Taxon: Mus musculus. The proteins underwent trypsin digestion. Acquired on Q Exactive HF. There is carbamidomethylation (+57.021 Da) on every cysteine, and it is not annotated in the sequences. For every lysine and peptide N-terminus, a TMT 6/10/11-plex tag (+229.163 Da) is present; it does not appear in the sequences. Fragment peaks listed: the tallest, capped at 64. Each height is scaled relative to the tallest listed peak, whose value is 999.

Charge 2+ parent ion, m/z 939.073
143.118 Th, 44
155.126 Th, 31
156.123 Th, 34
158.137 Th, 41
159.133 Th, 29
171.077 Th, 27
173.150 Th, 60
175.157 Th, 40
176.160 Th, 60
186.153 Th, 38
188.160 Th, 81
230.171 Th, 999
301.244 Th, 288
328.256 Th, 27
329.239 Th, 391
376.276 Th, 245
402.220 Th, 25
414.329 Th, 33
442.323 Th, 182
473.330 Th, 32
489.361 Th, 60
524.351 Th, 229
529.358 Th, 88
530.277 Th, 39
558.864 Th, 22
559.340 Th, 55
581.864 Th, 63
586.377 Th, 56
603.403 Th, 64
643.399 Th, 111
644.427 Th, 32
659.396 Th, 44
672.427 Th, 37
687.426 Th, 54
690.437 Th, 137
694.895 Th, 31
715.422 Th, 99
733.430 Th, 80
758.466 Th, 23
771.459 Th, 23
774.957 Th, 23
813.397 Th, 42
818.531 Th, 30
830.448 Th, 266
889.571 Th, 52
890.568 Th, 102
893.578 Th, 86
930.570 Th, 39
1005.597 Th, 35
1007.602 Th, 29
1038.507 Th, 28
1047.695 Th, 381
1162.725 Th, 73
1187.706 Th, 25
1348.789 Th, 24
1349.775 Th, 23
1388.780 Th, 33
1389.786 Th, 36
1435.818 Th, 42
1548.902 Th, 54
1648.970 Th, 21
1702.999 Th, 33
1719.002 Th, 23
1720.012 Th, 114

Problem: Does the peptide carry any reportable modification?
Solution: No modification to report.

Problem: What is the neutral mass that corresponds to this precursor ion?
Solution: 1876.131 Da, found by subtracting 1.00728 from the m/z and multiplying the difference by 2.

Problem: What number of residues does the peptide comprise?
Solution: Residue count: 11.

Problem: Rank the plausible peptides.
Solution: VLSGEDKSNIK (prob. 99%)

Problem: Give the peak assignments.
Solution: intact tag 230.171; b1 329.239; y5 1047.695; a1 301.244; b6 830.448; y1 376.276; y5²⁺ 524.351; b2 442.323; y4 690.437; b5 715.422; b3 529.358; y6 1162.725; y3 603.403; y6²⁺ 581.864; y2 489.361; b4 586.377; int. KSN 559.340; a5 687.426; y10 1548.902; y9 1435.818; y4-H2O 672.427; b9 isotope 1389.786; b9 1388.780; a2 414.329; b9²⁺ 694.895; b7 1187.706; y8 1348.789; y10²⁺ 774.957

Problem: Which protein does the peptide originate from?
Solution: Hemoglobin subunit alpha (Hba, P01942), residues 2 to 12; it is shared, with other genes numbering 7.

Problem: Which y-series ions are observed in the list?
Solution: y1, y2, y3, y4, y5, y6, y8, y9 and y10.